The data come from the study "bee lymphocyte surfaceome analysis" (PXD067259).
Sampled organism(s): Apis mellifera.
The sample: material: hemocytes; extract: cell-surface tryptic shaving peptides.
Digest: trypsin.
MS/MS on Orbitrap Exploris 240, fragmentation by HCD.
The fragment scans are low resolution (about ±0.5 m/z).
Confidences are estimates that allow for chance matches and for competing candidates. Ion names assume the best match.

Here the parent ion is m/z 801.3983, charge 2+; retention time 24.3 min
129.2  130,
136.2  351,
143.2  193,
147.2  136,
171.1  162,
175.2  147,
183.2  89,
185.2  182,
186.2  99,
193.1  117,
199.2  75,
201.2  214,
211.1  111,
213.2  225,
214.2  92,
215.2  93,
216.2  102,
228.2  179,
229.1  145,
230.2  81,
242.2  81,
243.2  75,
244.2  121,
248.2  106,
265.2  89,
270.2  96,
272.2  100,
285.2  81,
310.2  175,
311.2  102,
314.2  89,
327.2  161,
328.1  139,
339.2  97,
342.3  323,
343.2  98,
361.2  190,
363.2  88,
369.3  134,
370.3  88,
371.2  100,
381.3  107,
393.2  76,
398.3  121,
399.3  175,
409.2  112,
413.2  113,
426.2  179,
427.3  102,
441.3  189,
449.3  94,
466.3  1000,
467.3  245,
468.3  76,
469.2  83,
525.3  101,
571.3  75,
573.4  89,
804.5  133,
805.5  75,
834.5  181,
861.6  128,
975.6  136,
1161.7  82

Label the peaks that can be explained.
y4 (466.3), y4 M+1 (467.3), a2 (201.2), b4 (441.3), y1 (175.2), b2 (229.1), y9 (975.6), y3 (369.3), y7 (804.5), y8 (861.6), a4 (413.2), b2-H2O (211.1), y2 (272.2), y4-NH3 (449.3), y11 (1161.7), y7 M+1 (805.5)

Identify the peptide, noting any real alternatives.
DLPDGENGPLQPPPR, probability 99%

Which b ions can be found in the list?
b2 and b4.

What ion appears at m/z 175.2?
m/z 175.2 = y1; the last residue (R), charge 1+.